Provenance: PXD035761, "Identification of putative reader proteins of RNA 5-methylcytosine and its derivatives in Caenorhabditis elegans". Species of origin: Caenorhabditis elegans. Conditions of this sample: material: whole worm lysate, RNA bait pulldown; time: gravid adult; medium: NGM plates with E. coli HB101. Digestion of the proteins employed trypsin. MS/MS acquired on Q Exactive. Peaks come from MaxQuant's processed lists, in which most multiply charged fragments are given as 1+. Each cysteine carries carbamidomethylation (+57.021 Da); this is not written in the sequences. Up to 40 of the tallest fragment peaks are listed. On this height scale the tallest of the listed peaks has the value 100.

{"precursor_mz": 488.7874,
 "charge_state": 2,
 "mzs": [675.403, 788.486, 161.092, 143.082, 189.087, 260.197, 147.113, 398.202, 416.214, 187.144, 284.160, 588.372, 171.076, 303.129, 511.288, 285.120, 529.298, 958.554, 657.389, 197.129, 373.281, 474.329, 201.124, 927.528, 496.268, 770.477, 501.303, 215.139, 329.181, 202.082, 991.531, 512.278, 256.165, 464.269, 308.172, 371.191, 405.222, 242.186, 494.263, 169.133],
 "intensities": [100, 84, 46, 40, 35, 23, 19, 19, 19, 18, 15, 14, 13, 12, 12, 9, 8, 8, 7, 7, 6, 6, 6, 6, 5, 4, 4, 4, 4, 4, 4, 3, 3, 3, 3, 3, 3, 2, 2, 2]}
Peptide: STLSNTILK [99%]
Precursor error: +0.2 ppm
Matched intensity: 79%
Bond coverage: 7 of 8
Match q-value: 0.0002
Source protein: RRM domain-containing protein (nifk-1, Q22135)
Residues: 274-282
Species: Caenorhabditis elegans
Observed mass: 975.560 Da
Order taken from the database: S1-T2
Explained peaks: {"147.11": "y_1+", "161.09": "a_2+", "171.08": "b_2-H2O+", "187.14": "internal-TL-CO", "189.09": "b_2+", "197.13": "internal-TL-H2O", "201.12": "internal-LS", "202.08": "internal-SN", "215.14": "internal-TL", "242.19": "y_2-H2O+", "260.20": "y_2+", "284.16": "b_3-H2O+", "285.12": "internal-SNT-H2O", "303.13": "internal-SNT", "329.18": "internal-NTI", "371.19": "b_4-H2O+", "373.28": "y_3+", "416.21": "internal-TLSN", "474.33": "y_4+", "588.37": "y_5+", "657.39": "y_6-H2O+", "675.40": "y_6+", "770.48": "y_7-H2O+", "788.49": "y_7+"}